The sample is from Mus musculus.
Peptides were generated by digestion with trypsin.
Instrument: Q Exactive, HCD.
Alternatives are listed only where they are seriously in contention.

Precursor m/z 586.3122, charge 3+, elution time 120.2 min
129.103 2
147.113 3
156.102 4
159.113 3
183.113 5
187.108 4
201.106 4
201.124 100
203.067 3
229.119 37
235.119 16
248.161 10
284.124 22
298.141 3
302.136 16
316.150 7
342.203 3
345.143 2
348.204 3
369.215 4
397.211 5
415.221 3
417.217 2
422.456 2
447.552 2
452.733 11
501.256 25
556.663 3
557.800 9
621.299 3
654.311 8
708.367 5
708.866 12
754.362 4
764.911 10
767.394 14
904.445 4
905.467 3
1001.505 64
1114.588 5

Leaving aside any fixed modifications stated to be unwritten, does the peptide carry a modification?
No modifications to list.

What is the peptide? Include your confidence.
DLLDSVLPHLYNETK 0.99

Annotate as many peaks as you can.
ion	m/z
y1-H2O	129.10
y1	147.11
int. SV-CO	159.11
int. SV	187.11
a2	201.12
int. DS	203.07
b2	229.12
int. PH	235.12
y2	248.16
int. DSV-H2O	284.12
int. LDS-H2O	298.14
int. DSV	302.14
int. LDS	316.15
b3	342.20
int. NET	345.14
int. LPH	348.20
int. LDSV	415.22
y7 2+	452.73
y8 2+	501.26
y9 2+	557.80
y5	654.31
y12 2+	708.37
y13 2+	764.91
y6	767.39
y7	904.45
y8	1001.51
y9	1114.59